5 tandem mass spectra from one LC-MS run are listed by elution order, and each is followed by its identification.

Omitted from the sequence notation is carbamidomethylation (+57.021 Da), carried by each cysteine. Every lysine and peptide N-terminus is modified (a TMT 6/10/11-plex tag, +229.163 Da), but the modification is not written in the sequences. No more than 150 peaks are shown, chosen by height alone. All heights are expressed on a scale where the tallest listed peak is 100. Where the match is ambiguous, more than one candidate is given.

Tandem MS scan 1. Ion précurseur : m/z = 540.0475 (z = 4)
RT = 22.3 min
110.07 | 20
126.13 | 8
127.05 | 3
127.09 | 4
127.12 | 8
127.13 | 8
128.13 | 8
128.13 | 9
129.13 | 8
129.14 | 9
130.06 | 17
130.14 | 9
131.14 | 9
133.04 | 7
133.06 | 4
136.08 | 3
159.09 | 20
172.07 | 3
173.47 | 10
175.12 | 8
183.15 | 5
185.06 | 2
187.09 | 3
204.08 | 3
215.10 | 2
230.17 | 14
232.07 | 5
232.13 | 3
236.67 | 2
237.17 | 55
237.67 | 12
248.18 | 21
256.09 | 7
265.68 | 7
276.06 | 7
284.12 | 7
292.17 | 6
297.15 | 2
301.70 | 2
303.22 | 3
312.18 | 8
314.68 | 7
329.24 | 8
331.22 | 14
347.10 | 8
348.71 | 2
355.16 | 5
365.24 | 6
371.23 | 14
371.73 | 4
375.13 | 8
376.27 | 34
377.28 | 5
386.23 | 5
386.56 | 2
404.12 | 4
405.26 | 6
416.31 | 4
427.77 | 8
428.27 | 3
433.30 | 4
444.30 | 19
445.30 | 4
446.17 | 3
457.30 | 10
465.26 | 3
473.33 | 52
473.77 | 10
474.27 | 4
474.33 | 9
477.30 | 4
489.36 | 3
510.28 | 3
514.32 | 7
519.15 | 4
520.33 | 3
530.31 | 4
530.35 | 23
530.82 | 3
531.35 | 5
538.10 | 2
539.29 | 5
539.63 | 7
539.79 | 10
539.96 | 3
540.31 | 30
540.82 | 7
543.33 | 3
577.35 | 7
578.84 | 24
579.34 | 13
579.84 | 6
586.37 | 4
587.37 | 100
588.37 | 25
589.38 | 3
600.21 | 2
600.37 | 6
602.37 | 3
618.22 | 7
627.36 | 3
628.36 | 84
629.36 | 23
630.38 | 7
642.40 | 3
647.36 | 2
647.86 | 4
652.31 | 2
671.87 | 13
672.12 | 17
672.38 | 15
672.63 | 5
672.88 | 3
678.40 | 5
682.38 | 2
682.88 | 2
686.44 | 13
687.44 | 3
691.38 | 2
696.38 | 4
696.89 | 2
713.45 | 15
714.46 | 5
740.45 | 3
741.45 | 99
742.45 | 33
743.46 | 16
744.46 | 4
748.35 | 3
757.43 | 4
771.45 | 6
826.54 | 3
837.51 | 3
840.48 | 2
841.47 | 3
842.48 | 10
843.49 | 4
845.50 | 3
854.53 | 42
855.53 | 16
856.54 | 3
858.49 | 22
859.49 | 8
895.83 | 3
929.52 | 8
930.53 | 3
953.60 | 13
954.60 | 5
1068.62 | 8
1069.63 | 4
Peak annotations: 376.27 y1 +K, 473.33 y2 +P, 237.17 y2²⁺, 530.35 y3 +G, 265.68 y3²⁺, 587.37 y4 +G, 686.44 y5 +V, 858.49 y7 +N[+0.9840]G, 929.52 y8 +A, 465.26 y8²⁺, 329.24 b1 +V, 457.30 b2 +Q, 514.32 b3 +G, 628.36 b4 +N, 741.45 b5 +L, 854.53 b6 +I, 953.60 b7 +V, 1068.62 b8 +D, 837.51 b6-NH3, 600.37 a4, 713.45 a5, 826.54 a6, 172.07 GN internal, 204.08 CA-CO internal, 215.10 VD internal, 232.07 CA internal, 276.06 DC internal, 347.10 DCA internal, 375.13 VDC internal, 404.12 CAN[+0.9840]G internal, 446.17 VDCA internal, 133.04 immonium C(cam), 230.17 intact tag, 126.13 tag reporter, 127.12 tag reporter, 127.13 tag reporter, 128.13 tag reporter, 128.13 tag reporter, 129.13 tag reporter, 129.14 tag reporter, 130.14 tag reporter, 131.14 tag reporter, 237.67 y2²⁺ M+1, 377.28 y1 M+1, 474.33 y2 M+1, 531.35 y3 M+1, 588.37 y4 M+1, 589.38 y4 M+2, 629.36 b4 M+1, 687.44 y5 M+1, 714.46 a5 M+1, 742.45 b5 M+1, 855.53 b6 M+1, 856.54 b6 M+2, 859.49 y7 M+1, 930.53 y8 M+1, 954.60 b7 M+1, 1069.63 b8 M+1
Possible peptides: {"VQGNLIVDCAN[+0.9840]GVGGPK": "90%"}
Modified residues: deamidation on N11 | Elemental formula: C87[13C]8H159N23[15N]2O29S

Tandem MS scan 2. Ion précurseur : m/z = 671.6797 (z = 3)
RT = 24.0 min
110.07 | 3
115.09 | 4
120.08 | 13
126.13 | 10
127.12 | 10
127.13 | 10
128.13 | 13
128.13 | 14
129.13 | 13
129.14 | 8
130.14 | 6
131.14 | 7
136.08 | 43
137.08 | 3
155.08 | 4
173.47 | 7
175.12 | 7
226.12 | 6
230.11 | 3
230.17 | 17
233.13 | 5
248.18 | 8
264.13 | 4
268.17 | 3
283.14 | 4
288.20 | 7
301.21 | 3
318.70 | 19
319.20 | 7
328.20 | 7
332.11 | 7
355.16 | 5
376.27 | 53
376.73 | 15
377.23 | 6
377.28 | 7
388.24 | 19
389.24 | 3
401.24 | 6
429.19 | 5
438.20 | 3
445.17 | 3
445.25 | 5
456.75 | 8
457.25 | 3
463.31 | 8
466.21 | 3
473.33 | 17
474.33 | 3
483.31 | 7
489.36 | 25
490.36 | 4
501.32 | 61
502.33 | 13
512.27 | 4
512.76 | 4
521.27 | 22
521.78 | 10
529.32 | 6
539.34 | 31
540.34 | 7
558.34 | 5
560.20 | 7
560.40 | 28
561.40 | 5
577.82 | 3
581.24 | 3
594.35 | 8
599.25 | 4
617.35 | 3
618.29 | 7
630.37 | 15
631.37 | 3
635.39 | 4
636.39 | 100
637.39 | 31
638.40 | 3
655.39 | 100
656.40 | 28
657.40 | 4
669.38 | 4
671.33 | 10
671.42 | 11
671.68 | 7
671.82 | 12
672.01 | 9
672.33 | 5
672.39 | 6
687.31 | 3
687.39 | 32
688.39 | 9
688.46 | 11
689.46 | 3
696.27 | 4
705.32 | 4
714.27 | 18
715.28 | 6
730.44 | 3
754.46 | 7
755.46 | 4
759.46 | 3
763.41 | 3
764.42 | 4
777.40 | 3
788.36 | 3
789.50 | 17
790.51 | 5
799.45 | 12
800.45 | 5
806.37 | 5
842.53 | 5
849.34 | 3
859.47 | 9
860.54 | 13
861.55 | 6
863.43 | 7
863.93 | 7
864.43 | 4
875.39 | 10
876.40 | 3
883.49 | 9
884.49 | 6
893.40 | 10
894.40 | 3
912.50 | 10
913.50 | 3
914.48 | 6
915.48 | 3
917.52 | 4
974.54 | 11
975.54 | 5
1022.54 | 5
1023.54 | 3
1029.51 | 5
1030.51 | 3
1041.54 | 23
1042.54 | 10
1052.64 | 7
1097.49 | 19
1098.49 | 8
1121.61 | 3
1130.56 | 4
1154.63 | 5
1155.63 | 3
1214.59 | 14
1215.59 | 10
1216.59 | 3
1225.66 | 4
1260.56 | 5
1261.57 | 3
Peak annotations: 376.27 y1 +K, 539.34 y2 +Y, 636.39 y3 +P, 318.70 y3²⁺, 799.45 y4 +Y, 914.48 y5 +D, 1029.51 y6 +D, 1130.56 y7 +T, 301.21 b1 +A, 388.24 b2 +S, 501.32 b3 +I, 655.39 b5 +PG, 883.49 b7 +PM, 1214.59 b10 +TDD, 483.31 b3-H2O, 473.33 a3, 155.08 PG internal, 268.17 IPG internal, 332.11 TDD internal, 445.17 PMTD internal, 560.20 PMTDD internal, 599.25 PGPMTD internal, 136.08 immonium Y, 230.17 intact tag, 126.13 tag reporter, 127.12 tag reporter, 127.13 tag reporter, 128.13 tag reporter, 128.13 tag reporter, 129.13 tag reporter, 129.14 tag reporter, 130.14 tag reporter, 131.14 tag reporter, 137.08 immonium Y M+1, 319.20 y3²⁺ M+1, 377.28 y1 M+1, 389.24 b2 M+1, 474.33 a3 M+1, 502.33 b3 M+1, 540.34 y2 M+1, 637.39 y3 M+1, 638.40 y3 M+2, 656.40 b5 M+1, 657.40 b5 M+2, 800.45 y4 M+1, 884.49 b7 M+1, 915.48 y5 M+1, 1030.51 y6 M+1, 1215.59 b10 M+1, 1216.59 b10 M+2
Possible peptides: {"ASIPGPMTDDYPYK": "99%"}
Modified residues: only the fixed ones | Elemental formula: C86[13C]8H143N17[15N]2O27S | Specificity: one end was not made by the enzyme

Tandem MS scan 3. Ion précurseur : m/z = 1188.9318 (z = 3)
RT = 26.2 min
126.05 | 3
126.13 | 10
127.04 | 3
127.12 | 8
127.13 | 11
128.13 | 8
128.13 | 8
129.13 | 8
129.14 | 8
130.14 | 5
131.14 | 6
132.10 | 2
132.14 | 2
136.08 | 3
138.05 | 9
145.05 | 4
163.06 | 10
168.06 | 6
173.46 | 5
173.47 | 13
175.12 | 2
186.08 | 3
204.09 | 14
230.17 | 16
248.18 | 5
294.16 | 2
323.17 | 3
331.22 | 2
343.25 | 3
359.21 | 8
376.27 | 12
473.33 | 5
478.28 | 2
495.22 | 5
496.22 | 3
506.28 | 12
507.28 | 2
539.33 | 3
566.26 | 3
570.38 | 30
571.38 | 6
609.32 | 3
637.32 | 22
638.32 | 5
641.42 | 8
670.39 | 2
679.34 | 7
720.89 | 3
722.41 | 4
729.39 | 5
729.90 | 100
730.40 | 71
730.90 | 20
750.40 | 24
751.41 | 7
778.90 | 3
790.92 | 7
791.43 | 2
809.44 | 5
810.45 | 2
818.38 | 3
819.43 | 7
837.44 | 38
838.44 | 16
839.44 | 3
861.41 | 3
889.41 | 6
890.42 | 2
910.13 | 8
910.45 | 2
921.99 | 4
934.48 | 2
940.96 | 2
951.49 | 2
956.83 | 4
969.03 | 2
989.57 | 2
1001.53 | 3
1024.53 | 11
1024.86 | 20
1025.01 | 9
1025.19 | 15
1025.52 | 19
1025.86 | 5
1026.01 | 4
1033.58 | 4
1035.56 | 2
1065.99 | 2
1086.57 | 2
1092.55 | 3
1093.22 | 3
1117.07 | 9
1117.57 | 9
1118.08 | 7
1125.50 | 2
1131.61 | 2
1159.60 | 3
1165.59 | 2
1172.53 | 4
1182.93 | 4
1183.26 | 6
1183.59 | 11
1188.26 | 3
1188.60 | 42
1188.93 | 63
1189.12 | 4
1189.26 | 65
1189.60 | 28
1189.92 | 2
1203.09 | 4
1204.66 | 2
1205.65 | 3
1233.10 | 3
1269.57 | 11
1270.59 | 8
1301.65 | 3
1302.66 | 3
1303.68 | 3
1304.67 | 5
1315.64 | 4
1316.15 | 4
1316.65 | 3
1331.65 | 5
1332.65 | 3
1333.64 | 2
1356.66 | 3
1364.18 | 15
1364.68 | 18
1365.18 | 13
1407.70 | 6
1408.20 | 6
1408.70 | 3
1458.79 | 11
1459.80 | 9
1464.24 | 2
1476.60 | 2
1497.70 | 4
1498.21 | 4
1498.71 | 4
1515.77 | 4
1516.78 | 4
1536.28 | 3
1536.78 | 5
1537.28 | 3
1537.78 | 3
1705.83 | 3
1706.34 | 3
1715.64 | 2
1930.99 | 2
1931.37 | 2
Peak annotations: 376.27 y1 +K, 473.33 y2 +P, 570.38 y3 +P, 641.42 y4 +A, 1033.58 y7 +TYQ, 1458.79 y11, 729.90 y11²⁺, 940.96 y15²⁺, 1025.01 y17²⁺ +PA, 1117.07 y19²⁺ +AL, 1203.09 y21²⁺ +GD, 1315.64 y23²⁺ +PQ, 1364.18 y24²⁺ +P, 1407.70 y25²⁺ +S, 1464.24 y26²⁺ +L, 359.21 b1 +E, 506.28 b2 +F, 637.32 b3 +M, 750.40 b4 +L, 837.44 b5 +S, 934.48 b6 +P, 1159.60 b8 +PQ, 1331.65 b10 +GD, 1515.77 b12 +AL, 1497.70 b26²⁺, 720.89 y11-H2O²⁺, 778.90 y12-NH3²⁺, 1165.59 y20-H2O²⁺, 819.43 b5-H2O, 331.22 a1, 478.28 a2, 609.32 a3, 722.41 a4, 809.44 a5, 1131.61 a8, 1182.93 precursor-NH3³⁺, 1188.60 precursor³⁺, 323.17 PPQ internal, 495.22 PPQGD internal, 566.26 PPQGDA internal, 136.08 immonium Y, 230.17 intact tag, 126.13 tag reporter, 127.12 tag reporter, 127.13 tag reporter, 128.13 tag reporter, 128.13 tag reporter, 129.13 tag reporter, 129.14 tag reporter, 130.14 tag reporter, 131.14 tag reporter, 496.22 PPQGD internal M+1, 507.28 b2 M+1, 571.38 y3 M+1, 638.32 b3 M+1, 730.40 y11²⁺ M+1, 730.90 y11²⁺ M+2, 751.41 b4 M+1, 810.45 a5 M+1, 838.44 b5 M+1, 839.44 b5 M+2, 1117.57 y19²⁺ M+1, 1118.08 y19²⁺ M+2, 1183.26 precursor-NH3³⁺ M+1, 1183.59 precursor-NH3³⁺ M+2, 1188.93 precursor³⁺ M+1, 1189.26 precursor³⁺ M+2, 1189.60 precursor³⁺ M+3, 1316.15 y23²⁺ M+1, 1316.65 y23²⁺ M+2, 1332.65 b10 M+1, 1364.68 y24²⁺ M+1, 1365.18 y24²⁺ M+2, 1408.20 y25²⁺ M+1, 1408.70 y25²⁺ M+2, 1459.80 y11 M+1, 1498.21 b26²⁺ M+1, 1498.71 b26²⁺ M+2, 1516.78 b12 M+1
Possible peptides: {"EFMLSPPQGDALPAGSYDPGRDTYQAPPK isolated at M+1": "99%"}
Modified residues: only the fixed ones | Elemental formula: C154[13C]8H245N37[15N]2O49S

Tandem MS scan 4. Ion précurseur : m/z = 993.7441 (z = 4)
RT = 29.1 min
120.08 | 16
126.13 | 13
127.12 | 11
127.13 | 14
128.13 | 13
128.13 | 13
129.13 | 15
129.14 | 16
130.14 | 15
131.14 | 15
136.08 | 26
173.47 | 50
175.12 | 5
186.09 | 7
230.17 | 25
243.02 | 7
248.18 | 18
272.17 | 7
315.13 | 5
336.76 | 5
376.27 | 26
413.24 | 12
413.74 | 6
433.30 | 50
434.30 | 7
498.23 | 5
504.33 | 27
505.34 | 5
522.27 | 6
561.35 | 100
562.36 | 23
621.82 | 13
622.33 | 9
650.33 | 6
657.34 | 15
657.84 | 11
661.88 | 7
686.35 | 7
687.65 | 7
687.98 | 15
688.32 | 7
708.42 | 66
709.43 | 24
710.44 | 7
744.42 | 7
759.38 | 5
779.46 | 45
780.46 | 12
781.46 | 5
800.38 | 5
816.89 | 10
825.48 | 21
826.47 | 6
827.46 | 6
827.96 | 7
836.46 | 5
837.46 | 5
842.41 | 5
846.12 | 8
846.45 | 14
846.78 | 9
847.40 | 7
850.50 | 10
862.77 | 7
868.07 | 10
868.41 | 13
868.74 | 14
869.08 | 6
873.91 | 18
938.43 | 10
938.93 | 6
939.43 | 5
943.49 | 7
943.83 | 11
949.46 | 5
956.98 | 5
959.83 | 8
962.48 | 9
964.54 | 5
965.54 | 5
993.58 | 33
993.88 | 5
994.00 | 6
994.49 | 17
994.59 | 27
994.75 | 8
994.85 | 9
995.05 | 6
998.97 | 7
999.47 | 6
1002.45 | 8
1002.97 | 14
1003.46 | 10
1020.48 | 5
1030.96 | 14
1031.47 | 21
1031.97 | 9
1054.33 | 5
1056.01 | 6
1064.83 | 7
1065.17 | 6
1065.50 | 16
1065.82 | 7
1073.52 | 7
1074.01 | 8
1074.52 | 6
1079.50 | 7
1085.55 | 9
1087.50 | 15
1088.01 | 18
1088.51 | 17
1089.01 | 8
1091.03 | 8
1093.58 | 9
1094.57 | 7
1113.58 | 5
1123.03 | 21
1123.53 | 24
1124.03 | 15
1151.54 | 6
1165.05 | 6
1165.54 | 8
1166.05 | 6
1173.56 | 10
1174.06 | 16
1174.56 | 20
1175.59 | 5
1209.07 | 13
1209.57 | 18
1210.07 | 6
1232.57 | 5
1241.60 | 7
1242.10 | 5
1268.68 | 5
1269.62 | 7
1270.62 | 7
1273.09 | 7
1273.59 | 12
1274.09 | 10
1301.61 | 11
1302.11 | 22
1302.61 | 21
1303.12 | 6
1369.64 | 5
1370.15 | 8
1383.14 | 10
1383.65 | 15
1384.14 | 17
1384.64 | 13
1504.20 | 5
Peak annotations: 376.27 y1 +K, 433.30 y2 +G, 504.33 y3 +A, 561.35 y4 +G, 708.42 y5 +F, 779.46 y6 +A, 850.50 y7 +A, 964.54 y8 +N, 1093.58 y9 +E, 825.48 b5, 413.24 b5²⁺, 621.82 b9²⁺, 657.34 b10²⁺ +A, 759.38 b12²⁺ +GM[+15.9949], 873.91 b14²⁺ +ND, 938.43 b15²⁺ +E, 1002.45 b16²⁺ +Q, 1030.96 b17²⁺ +G, 1087.50 b18²⁺ +L, 1123.03 b19²⁺ +A, 1173.56 b20²⁺ +T, 1209.07 b21²⁺ +A, 1273.09 b22²⁺ +Q, 1301.61 b23²⁺ +G, 1383.14 b24²⁺ +Y, 1504.20 b26²⁺ +IE, 1165.05 b20-NH3²⁺, 186.09 QG internal, 315.13 EQG internal, 120.08 immonium F, 136.08 immonium Y, 230.17 intact tag, 126.13 tag reporter, 127.12 tag reporter, 127.13 tag reporter, 128.13 tag reporter, 128.13 tag reporter, 129.13 tag reporter, 129.14 tag reporter, 130.14 tag reporter, 131.14 tag reporter, 413.74 b5²⁺ M+1, 434.30 y2 M+1, 505.34 y3 M+1, 562.36 y4 M+1, 622.33 b9²⁺ M+1, 657.84 b10²⁺ M+1, 709.43 y5 M+1, 710.44 y5 M+2, 780.46 y6 M+1, 781.46 y6 M+2, 826.47 b5 M+1, 938.93 b15²⁺ M+1, 939.43 b15²⁺ M+2, 965.54 y8 M+1, 1088.01 b18²⁺ M+1, 1088.51 b18²⁺ M+2, 1089.01 b18²⁺ M+3, 1094.57 y9 M+1, 1123.53 b19²⁺ M+1, 1124.03 b19²⁺ M+2, 1165.54 b20-NH3²⁺ M+1, 1166.05 b20-NH3²⁺ M+2, 1174.06 b20²⁺ M+1, 1174.56 b20²⁺ M+2, 1209.57 b21²⁺ M+1, 1210.07 b21²⁺ M+2, 1273.59 b22²⁺ M+1, 1274.09 b22²⁺ M+2, 1302.11 b23²⁺ M+1, 1302.61 b23²⁺ M+2, 1303.12 b23²⁺ M+3, 1383.65 b24²⁺ M+1, 1384.14 b24²⁺ M+2, 1384.64 b24²⁺ M+3
Possible peptides: {"RQPVDMNTAAGM[+15.9949]NDEQGLATAQGYIENAAFGAGK isolated at M+1": "99%"}
Modified residues: oxidation on M12 | Elemental formula: C162[13C]8H270N46[15N]2O57S2

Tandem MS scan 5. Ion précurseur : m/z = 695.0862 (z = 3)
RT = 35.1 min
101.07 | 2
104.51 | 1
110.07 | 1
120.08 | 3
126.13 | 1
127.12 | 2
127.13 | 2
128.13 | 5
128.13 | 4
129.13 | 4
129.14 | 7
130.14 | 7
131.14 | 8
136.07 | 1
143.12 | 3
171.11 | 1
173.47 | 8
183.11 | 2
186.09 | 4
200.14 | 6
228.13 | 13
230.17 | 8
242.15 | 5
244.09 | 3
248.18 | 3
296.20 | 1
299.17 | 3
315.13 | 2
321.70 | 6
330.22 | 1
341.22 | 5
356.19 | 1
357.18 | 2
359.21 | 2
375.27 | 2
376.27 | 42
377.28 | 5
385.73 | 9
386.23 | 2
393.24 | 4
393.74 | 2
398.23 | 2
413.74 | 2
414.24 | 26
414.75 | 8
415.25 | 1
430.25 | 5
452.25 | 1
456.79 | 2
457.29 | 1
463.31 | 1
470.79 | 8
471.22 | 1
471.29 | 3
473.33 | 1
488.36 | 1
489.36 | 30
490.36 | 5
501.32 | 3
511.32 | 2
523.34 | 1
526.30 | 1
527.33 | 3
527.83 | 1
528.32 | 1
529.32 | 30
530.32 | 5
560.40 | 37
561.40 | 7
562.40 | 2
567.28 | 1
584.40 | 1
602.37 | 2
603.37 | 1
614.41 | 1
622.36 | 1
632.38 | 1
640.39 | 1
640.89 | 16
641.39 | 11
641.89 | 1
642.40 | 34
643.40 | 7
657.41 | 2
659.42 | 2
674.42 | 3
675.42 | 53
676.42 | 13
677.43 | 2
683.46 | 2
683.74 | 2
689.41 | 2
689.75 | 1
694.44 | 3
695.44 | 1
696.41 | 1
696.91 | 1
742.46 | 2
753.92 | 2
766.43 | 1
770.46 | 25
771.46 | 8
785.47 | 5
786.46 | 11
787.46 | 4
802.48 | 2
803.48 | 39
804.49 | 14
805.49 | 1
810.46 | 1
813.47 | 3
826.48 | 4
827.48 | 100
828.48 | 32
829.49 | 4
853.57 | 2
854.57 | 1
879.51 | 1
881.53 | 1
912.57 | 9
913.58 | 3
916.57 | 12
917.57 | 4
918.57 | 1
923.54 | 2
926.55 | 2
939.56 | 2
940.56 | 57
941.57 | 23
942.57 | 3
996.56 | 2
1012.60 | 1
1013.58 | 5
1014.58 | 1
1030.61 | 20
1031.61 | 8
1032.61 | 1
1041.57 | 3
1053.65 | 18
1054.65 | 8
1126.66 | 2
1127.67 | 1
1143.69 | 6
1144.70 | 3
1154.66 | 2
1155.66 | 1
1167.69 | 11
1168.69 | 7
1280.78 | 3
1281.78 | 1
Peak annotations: 376.27 y1 +K, 489.36 y2 +L, 560.40 y3 +A, 675.42 y4 +N[+0.9840], 803.48 y5 +Q, 916.57 y6 +L, 1030.61 y7 +N, 1143.69 y8 +I, 359.21 b1 +E, 430.25 b2 +A, 529.32 b3 +V, 642.40 b4 +I, 770.46 b5 +Q, 827.48 b6 +G, 940.56 b7 +I, 1053.65 b8 +I, 1167.69 b9 +N, 1280.78 b10 +L, 657.41 y4-H2O, 786.46 y5-NH3, 1013.58 y7-NH3, 1126.66 y8-NH3, 810.46 b6-NH3, 923.54 b7-NH3, 501.32 a3, 614.41 a4, 742.46 a5, 912.57 a7, 689.41 precursor-NH3³⁺, 143.12 AV-CO internal, 171.11 AV internal, 186.09 QG internal, 200.14 IN-CO internal, 228.13 IN internal, 242.15 IQ internal, 244.09 QN[+0.9840] internal, 299.17 IQG internal, 315.13 QN[+0.9840]A internal, 341.22 VIQ internal, 356.19 NLQ internal, 357.18 LQN[+0.9840] internal, 471.22 NLQN[+0.9840] internal, 101.07 immonium Q, 230.17 intact tag, 126.13 tag reporter, 127.12 tag reporter, 127.13 tag reporter, 128.13 tag reporter, 128.13 tag reporter, 129.13 tag reporter, 129.14 tag reporter, 130.14 tag reporter, 131.14 tag reporter, 377.28 y1 M+1, 490.36 y2 M+1, 530.32 b3 M+1, 561.40 y3 M+1, 562.40 y3 M+2, 643.40 b4 M+1, 676.42 y4 M+1, 677.43 y4 M+2, 689.75 precursor-NH3³⁺ M+1, 771.46 b5 M+1, 787.46 y5-NH3 M+1, 804.49 y5 M+1, 805.49 y5 M+2, 828.48 b6 M+1, 829.49 b6 M+2, 913.58 a7 M+1, 917.57 y6 M+1, 918.57 y6 M+2, 941.57 b7 M+1, 942.57 b7 M+2, 1014.58 y7-NH3 M+1, 1031.61 y7 M+1, 1032.61 y7 M+2, 1054.65 b8 M+1, 1127.67 y8-NH3 M+1, 1144.70 y8 M+1, 1168.69 b9 M+1, 1281.78 b10 M+1
Possible peptides: {"EAVIQGIINLQN[+0.9840]ALK": "99%"}
Modified residues: deamidation on N12 | Elemental formula: C88[13C]8H165N21[15N]2O27

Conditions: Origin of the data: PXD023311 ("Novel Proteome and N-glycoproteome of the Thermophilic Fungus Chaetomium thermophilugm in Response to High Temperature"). Organism: Thermochaetoides thermophila. Sample details: strain: CGMCC 3.17990; material: mycelium; medium: CCM medium; time: 3 days growth; temperature: 30, 50 and 55 °C mixed in one TMT set; fraction: 18. Proteolysis was carried out with trypsin. Setup: Q Exactive Plus, HCD.